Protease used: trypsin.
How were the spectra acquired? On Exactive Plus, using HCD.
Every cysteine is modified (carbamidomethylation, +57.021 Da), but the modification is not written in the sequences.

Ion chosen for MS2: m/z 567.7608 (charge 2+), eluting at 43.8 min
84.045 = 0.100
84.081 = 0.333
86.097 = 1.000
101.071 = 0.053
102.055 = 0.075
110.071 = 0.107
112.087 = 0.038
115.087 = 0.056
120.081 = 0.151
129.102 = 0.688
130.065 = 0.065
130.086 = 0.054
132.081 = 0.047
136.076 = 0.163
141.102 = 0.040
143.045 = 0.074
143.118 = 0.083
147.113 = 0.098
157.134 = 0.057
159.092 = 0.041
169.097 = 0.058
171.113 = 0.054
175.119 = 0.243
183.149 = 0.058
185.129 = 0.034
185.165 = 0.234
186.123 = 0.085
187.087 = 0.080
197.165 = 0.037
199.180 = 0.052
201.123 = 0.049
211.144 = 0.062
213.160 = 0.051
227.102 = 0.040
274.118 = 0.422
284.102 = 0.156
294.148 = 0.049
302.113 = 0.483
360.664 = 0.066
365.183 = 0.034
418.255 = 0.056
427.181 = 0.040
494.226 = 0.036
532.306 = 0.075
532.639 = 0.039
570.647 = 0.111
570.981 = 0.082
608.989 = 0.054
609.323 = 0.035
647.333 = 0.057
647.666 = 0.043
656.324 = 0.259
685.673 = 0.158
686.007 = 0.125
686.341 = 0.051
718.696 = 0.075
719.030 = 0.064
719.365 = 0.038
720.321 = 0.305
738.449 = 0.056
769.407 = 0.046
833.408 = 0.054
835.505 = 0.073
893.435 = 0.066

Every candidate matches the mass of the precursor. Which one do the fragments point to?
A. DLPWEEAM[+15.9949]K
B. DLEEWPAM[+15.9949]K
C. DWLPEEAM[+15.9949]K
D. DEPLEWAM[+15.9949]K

Answer: C (DWLPEEAM[+15.9949]K). Matched b and y ions per candidate: 4 for A, 3 for B, 8 for C and 3 for D.

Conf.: 99%
Peak identities:
imm. E-H2O	84.045
imm. K-NH3	84.081
imm. L/I	86.097
imm. E	102.055
y1-H2O+	129.102
y1-NH3+	130.086
y1+	147.113
imm. W	159.092
a2+	274.118
b2-H2O+	284.102
y2+	294.148
b2+	302.113
y6++	360.664
y3+	365.183
internal-PEEA	427.181
y4+	494.226
y6-CH4SO+	656.324
y6+	720.321
y7-CH4SO+	769.407
y7+	833.408